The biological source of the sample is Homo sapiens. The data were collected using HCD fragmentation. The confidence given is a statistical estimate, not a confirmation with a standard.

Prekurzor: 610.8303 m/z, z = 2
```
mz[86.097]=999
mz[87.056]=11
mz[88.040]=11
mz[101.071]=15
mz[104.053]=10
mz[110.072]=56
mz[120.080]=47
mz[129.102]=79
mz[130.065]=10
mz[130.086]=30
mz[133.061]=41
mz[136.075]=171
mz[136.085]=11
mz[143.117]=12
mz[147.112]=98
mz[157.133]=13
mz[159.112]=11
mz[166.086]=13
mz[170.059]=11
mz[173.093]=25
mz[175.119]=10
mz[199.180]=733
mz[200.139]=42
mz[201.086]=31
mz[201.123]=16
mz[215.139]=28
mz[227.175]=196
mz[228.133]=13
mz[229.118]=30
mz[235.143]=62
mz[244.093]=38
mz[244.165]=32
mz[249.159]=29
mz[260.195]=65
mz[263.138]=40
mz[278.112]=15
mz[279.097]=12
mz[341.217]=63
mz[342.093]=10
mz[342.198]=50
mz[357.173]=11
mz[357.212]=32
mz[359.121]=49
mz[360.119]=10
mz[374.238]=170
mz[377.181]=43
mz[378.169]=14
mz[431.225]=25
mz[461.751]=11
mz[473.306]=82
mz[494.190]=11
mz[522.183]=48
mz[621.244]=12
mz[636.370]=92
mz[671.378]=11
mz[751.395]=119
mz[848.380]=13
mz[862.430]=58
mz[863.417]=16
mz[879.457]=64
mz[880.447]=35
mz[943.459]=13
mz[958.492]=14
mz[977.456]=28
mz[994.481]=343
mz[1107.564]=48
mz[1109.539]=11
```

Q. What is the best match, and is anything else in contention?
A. LLDQDYVNLK
Conf.: secure, 99%
Alternative assignments: -

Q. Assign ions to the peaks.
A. 86.097 -> immonium L/I, 199.180 -> a2+, 994.481 -> y8+, 227.175 -> b2+, 136.075 -> immonium Y, 374.238 -> y3+, 751.395 -> y6+, 147.112 -> y1+, 636.370 -> y5+, 473.306 -> y4+, 129.102 -> y1-H2O+, 260.195 -> y2+, 879.457 -> y7+, 235.143 -> internal YV-CO, 862.430 -> y7-NH3+, 342.198 -> b3+, 359.121 -> internal DQD, 1107.564 -> y9+, 522.183 -> internal DQDY, 377.181 -> internal YVN, 200.139 -> internal NL-CO, 263.138 -> internal YV, 244.093 -> internal DQ, 357.212 -> y3-NH3+, 229.118 -> internal LD, 130.086 -> y1-NH3+, 977.456 -> y8-NH3+, 431.225 -> y7-H2O++, 201.123 -> internal LD-CO, 101.071 -> immonium Q, 228.133 -> internal NL, 279.097 -> internal DY, 88.040 -> immonium D, 87.056 -> immonium N, 357.173 -> internal LDQ

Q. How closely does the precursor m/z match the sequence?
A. With a calculated m/z of 610.8297, the error comes to +1.0 ppm.

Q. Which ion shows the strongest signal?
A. That peak, m/z 86.097, is immonium L/I: the immonium ion of leucine or isoleucine.

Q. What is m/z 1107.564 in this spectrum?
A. m/z 1107.564 is y9+: the last 9 residues (LDQDYVNLK), charge 1+.